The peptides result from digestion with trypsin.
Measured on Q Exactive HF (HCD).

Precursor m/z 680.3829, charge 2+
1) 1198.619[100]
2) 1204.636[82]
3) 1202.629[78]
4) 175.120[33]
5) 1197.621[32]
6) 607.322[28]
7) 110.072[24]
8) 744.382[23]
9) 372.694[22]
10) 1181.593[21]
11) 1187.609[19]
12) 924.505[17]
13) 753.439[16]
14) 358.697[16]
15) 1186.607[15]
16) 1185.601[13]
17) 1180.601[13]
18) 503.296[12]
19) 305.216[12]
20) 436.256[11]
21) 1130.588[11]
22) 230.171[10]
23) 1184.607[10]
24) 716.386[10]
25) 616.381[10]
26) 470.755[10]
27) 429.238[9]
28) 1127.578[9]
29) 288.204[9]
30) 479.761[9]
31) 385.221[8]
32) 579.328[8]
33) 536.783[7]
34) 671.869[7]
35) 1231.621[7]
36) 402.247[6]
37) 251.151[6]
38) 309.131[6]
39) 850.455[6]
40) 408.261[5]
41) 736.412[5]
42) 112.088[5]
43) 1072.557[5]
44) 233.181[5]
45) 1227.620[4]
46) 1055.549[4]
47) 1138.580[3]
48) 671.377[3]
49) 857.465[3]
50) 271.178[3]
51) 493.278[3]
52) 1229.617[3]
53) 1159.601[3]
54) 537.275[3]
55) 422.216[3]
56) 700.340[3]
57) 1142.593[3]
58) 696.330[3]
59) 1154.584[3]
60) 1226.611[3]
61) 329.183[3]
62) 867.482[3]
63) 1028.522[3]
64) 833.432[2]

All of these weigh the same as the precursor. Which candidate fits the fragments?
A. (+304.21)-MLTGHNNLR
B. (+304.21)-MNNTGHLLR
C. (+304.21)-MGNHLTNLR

C: (+304.21)-MGNHLTNLR. Matched b and y fragment ions: 8 for A, 6 for B and 18 for C.

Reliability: 99%
Assignments:
ion	m/z
imm H	110.072
imm R-17	112.088
y1	175.120
y2-17	271.178
y2	288.204
cleaved tag	305.216
internal-GNH	309.131
internal-LTN	329.183
b4(2+)	372.694
y3-17	385.221
y3	402.247
a1	408.261
internal-GNHL	422.216
b5(2+)	429.238
b1	436.256
b6-18(2+)	470.755
b6(2+)	479.761
b2	493.278
y4	503.296
b7(2+)	536.783
a3	579.328
b3	607.322
y5	616.381
precursor-18(2+)	671.377
precursor-17(2+)	671.869
a4	716.386
y6-17	736.412
b4	744.382
y6	753.439
y7-17	850.455
b5	857.465
y7	867.482
y8	924.505
b7	1072.557